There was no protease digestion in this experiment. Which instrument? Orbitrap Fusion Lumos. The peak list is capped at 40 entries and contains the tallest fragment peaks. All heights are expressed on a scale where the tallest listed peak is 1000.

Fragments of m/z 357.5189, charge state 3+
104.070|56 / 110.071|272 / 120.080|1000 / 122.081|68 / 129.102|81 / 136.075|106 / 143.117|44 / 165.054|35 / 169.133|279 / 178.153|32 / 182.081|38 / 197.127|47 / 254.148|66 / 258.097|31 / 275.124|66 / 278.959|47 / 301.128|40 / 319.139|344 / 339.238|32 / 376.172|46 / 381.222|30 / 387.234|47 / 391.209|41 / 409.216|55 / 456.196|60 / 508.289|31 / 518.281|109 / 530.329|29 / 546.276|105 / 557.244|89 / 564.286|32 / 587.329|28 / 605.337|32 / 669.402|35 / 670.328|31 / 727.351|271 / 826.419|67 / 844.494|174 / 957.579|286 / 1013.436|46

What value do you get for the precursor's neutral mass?
Take the m/z, subtract 1.00728, multiply what remains by 3, and you get 1069.535 Da.

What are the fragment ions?
120.08 is immonium F | 319.14 is y2 | 169.13 is internal PV-CO | 110.07 is immonium H | 727.35 is y6 | 136.08 is immonium Y | 557.24 is y4 | 826.42 is y7 | 254.15 is internal PVG | 275.12 is internal HH | 456.20 is y3 | 409.22 is internal GLTH | 197.13 is internal PV | 376.17 is internal THH | 301.13 is y2-H2O | 182.08 is y1 | 605.34 is internal PVGLTH | 670.33 is y5

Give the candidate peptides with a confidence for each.
FPVGLTHHY
Posterior probability: 0.99
Other candidates: none found

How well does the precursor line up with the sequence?
Computed m/z 357.5188, giving +0.3 ppm error.

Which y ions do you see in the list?
y1, y2, y3, y4, y5, y6 and y7.

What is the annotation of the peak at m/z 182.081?
m/z 182.081 corresponds to y1, i.e. the last residue (Y), charge 1+.

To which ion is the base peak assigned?
m/z 120.080 represents immonium F, namely the immonium ion of phenylalanine.